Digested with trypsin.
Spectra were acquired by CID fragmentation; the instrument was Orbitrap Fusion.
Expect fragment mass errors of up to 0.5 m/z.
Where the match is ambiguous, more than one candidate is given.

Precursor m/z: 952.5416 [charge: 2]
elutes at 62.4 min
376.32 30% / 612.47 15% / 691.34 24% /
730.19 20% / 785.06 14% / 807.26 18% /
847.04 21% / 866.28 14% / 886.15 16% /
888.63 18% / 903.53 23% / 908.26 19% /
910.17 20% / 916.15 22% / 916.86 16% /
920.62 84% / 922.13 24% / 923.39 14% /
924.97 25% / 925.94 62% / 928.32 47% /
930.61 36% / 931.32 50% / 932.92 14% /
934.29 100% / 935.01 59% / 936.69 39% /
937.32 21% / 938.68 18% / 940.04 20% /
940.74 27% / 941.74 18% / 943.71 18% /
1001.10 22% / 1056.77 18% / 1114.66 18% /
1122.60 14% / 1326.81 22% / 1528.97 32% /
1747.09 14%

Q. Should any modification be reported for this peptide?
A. Yes. Modification entry: a TMT 6/10/11-plex tag on the N-terminus, acetylation on K5 and a TMT 6/10/11-plex tag on K12.

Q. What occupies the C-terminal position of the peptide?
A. The residue is lysine (K).

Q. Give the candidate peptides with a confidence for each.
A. (tmt)-EQENK(ac)TLVLSDK(tmt)
How sure: 99%

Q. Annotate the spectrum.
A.
ion	m/z
b11	1528.97
y1	376.32
y4	691.34
y6	903.53
b9	1326.81
b4	730.19
prec-H2O++	943.71
b7	1114.66